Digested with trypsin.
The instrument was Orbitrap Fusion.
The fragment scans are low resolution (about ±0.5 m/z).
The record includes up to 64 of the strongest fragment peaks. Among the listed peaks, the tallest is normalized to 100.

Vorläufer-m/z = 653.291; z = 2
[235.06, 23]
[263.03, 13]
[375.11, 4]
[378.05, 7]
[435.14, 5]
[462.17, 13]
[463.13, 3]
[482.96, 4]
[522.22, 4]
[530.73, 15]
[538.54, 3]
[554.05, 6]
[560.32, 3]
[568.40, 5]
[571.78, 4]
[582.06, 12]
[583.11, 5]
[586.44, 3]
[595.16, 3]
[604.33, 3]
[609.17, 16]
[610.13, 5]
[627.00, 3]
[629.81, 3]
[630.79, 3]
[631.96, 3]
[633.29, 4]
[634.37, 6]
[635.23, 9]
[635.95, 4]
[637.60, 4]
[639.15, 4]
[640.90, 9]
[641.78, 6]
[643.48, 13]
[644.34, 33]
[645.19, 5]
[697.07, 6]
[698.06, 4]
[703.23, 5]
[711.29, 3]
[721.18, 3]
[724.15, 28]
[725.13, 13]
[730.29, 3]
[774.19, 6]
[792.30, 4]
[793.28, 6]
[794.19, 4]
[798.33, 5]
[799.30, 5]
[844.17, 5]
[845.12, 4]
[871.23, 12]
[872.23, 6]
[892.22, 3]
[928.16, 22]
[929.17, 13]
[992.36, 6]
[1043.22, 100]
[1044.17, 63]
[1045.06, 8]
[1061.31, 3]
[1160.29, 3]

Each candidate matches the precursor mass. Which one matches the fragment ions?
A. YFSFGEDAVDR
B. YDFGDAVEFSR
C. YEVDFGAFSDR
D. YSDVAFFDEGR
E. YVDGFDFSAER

E fits best. Compare the matched b and y ions: 1 for A, 5 for B, 5 for C, 1 for D and 15 for E.

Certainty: high
Peak labels:
235.06: a2
263.03: b2
375.11: y3
378.05: b3
435.14: b4
462.17: y4
463.13: y4 13C
522.22: y9(2+)
582.06: b5
583.11: b5 13C
609.17: y5
610.13: y5 13C
644.34: precursor-18(2+)
697.07: b6
724.15: y6
725.13: y6 13C
844.17: b7
871.23: y7
872.23: y7 13C
928.16: y8
929.17: y8 13C
1043.22: y9
1044.17: y9 13C